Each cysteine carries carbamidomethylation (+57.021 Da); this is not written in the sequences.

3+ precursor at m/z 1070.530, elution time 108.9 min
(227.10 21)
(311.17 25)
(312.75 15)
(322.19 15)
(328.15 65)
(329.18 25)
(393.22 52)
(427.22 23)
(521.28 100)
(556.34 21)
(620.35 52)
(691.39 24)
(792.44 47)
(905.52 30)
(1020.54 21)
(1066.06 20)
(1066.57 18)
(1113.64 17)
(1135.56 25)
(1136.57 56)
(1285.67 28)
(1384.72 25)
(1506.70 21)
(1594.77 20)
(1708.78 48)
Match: LSQVAADTGQTVAFLNSENQDDLTAVQAFR, 90%
Calculated monoisotopic mass: 3208.5636 Da; Matched intensity: 54%; Protein match: Conjugal transfer protein TraF (traF, A0AAX1K2F8); Position in protein: 48-77; Observed mass: 3208.568 Da; Order not fixed by the main ion series: L1-Q3, V4-S17, E18-Q20, F29-R30
Matched peaks:
mz,ion
521.28,y_4
393.22,y_3
620.35,y_5
792.44,y_7
905.52,y_8
311.17,b_3-H2O
1135.56,y_10
329.18,b_3
691.39,y_6
1506.70,y_13
1020.54,y_9
322.19,y_2

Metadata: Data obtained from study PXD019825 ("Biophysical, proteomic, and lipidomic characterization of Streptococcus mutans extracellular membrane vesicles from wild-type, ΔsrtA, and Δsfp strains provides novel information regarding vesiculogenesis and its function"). The sample analysed here came from Streptococcus mutans serotype C. Conditions of this sample: material: cytoplasmic membrane; medium: Terleckyj defined medium; genotype: sfp deletion. Peptides were generated by digestion with trypsin. Note that the instrument was Q Exactive HF.